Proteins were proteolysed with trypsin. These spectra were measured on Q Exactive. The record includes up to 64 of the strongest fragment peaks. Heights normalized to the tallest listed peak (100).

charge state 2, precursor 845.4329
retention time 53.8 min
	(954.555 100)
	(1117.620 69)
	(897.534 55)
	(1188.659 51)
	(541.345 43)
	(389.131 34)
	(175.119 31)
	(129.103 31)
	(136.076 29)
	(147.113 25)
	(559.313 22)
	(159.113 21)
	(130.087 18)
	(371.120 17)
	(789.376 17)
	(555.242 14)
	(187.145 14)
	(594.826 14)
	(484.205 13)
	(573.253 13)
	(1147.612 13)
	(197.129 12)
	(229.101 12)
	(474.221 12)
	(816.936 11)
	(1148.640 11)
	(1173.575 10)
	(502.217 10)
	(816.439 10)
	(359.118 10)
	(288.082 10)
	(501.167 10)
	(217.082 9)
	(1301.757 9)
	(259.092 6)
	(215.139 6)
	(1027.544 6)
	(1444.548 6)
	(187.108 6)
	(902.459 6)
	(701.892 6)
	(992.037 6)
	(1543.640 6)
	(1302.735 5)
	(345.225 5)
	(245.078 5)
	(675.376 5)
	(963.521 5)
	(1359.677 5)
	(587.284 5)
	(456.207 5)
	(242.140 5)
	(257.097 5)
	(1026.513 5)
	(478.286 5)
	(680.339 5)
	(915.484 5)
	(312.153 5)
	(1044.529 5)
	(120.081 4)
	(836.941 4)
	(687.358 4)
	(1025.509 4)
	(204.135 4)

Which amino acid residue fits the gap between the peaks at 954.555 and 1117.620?
Gap: 163.065 | Match: tyrosine (Y) | Residue mass: 163.063

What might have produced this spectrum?
GDDTLAYGPMKPVGLR, probability 0.99

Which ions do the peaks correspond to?
imm(Y): 136.076
y1: 175.119
int TL-CO: 187.145
int PV: 197.129
int TL: 215.139
int DT: 217.082
int PM: 229.101
b3: 288.082
y3: 345.225
b4-H2O: 371.120
b4: 389.131
a5: 474.221
b5-H2O: 484.205
b5: 502.217
y5: 541.345
b6-H2O: 555.242
y10²⁺: 559.313
b6: 573.253
y11²⁺: 594.826
y13²⁺: 701.892
y15²⁺: 816.936
y8: 897.534
y9: 954.555
y10: 1117.620
y11: 1188.659
y12: 1301.757

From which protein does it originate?
Methylenetetrahydrofolate--tRNA-(uracil-5-)-methyltransferase TrmFO (trmFO, Q9S449), residues 239 to 254.

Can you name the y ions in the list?
y1, y3, y5, y8, y9, y10, y11, y12, y13 and y15.

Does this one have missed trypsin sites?
None.

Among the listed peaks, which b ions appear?
b3, b4, b5 and b6.